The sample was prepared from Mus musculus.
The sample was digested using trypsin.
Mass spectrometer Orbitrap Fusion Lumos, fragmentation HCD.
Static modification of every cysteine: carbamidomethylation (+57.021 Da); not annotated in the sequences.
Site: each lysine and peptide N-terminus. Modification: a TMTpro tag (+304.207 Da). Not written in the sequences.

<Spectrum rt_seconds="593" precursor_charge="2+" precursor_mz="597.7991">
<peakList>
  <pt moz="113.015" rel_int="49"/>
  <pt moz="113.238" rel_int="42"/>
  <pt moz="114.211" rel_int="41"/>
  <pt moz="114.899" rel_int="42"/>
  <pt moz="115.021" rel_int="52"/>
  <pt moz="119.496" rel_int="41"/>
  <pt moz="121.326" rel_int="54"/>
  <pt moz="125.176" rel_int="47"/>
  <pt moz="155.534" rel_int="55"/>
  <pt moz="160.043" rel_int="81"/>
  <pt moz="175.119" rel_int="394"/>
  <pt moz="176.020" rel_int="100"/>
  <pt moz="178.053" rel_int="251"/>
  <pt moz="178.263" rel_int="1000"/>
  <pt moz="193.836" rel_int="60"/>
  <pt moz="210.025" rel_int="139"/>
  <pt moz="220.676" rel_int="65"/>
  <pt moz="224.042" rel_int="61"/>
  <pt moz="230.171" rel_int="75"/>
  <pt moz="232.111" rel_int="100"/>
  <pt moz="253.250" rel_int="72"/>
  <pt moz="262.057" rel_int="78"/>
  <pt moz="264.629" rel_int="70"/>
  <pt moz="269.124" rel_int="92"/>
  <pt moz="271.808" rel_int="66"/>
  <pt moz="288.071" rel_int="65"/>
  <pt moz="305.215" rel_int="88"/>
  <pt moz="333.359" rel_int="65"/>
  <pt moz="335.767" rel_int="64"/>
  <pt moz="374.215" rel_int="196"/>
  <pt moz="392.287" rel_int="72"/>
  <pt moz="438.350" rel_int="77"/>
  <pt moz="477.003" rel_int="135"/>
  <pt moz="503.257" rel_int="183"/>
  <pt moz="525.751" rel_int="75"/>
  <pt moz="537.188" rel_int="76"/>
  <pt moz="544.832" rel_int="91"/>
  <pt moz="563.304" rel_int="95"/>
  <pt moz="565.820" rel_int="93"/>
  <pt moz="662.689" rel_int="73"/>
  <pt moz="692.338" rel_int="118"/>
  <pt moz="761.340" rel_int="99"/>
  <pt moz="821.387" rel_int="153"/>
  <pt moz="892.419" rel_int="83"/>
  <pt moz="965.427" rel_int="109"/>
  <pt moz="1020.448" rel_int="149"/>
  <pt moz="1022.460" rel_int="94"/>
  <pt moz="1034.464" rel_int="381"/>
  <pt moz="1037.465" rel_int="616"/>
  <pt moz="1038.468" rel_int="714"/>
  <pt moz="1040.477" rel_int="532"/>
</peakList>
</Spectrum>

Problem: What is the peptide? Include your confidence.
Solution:
1. EEEEAQR - secure, 99%

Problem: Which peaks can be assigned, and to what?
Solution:
175.12	y1
374.22	y3
503.26	y4
761.34	y6
563.30	b2
692.34	b3
821.39	b4
892.42	b5
305.22	tag ion

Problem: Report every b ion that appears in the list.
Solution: b2, b3, b4 and b5.